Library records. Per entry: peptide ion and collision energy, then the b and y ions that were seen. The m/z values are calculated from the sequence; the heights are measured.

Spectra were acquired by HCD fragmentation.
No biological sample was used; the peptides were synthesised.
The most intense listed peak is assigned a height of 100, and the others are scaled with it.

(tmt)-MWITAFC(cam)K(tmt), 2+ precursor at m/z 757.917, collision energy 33
361.211,100 (b1);
547.290,77 (b2);
855.460,69 (y5);
660.374,58 (b3);
683.375,42 (y3);
754.412,41 (y4);
536.306,38 (y2);
761.422,34 (b4);
968.544,31 (y6);
1154.623,30 (y7);
376.276,26 (y1);
832.459,22 (b5);
979.527,11 (b6);
1139.558,4 (b7)

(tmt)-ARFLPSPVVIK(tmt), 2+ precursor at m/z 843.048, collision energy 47
376.276,100 (y1);
457.308,65 (b2);
301.207,54 (b1);
489.360,44 (y2);
604.377,20 (b3);
499.803,15 (b7^2);
717.461,13 (b4);
784.549,11 (y5);
451.276,9 (b6^2);
549.337,9 (b8^2);
901.546,7 (b6);
968.634,6 (y7);
407.760,4 (b5^2);
814.514,4 (b5);
998.598,4 (b7);
1097.667,4 (b8);
1196.735,4 (b9);
687.497,2 (y4)

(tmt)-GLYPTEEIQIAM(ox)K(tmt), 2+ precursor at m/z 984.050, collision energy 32
563.339,100 (b3);
400.276,57 (b2);
376.276,53 (y1);
1404.761,23 (y10);
1019.525,22 (b7);
1260.667,22 (b9);
1132.609,18 (b8);
287.192,16 (b1);
1373.751,16 (b10);
594.348,15 (y3);
890.482,14 (b6);
1444.788,13 (b11);
523.311,9 (y2);
835.491,8 (y5);
707.432,7 (y4);
761.440,6 (b5);
948.575,5 (y6);
1077.618,5 (y7);
1567.824,4 (y11);
1591.824,3 (b12);
660.392,2 (b4);
702.884,2 (y10^2);
784.416,2 (y11^2);
1206.660,2 (y8);
1307.708,2 (y9)

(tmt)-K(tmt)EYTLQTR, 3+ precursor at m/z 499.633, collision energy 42
175.119,100 (y1);
490.794,41 (b4^2);
358.739,23 (b2^2);
440.271,17 (b3^2);
547.337,12 (b5^2);
781.420,10 (y6);
910.463,9 (y7);
618.357,8 (y5);
661.890,8 (b7^2);
517.309,7 (y4);
611.366,7 (b6^2);
276.167,6 (y2);
294.218,6 (b1^2)

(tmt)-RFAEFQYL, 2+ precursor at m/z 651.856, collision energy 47
367.213,100 (b4^2);
733.419,74 (b4);
386.271,30 (b1);
880.488,22 (b5);
132.102,21 (y1);
604.377,17 (b3);
440.748,14 (b5^2);
295.165,11 (y2);
533.340,8 (b2);
504.777,7 (b6^2);
1008.546,7 (b6)

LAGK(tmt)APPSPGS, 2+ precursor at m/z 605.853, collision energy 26
951.582,100 (b8);
670.445,94 (b5);
541.262,80 (y6);
260.124,74 (y3);
476.295,45 (b8^2);
599.408,17 (b4);
553.332,12 (b10^2);
767.498,12 (b6);
432.779,11 (b7^2);
384.252,10 (b6^2);
513.793,7 (y9^2);
524.821,7 (b9^2);
612.299,7 (y7);
444.209,6 (y5);
549.311,3 (y10^2);
1026.578,3 (y9);
864.550,1 (b7)

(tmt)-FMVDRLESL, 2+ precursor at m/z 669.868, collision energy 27
560.805,100 (b7^2);
617.362,77 (y5);
722.374,66 (b4);
604.321,35 (b8^2);
377.239,29 (b1);
439.741,28 (b5^2);
219.134,26 (y2);
962.498,24 (y8);
508.279,19 (b2);
496.283,11 (b6^2);
607.348,11 (b3);
732.389,7 (y6);
132.102,6 (y1)

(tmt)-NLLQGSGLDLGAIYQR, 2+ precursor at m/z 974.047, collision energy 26
820.468,100 (y7);
1127.626,67 (b9);
457.297,33 (b2);
570.381,33 (b3);
698.440,33 (b4);
1249.654,33 (y12)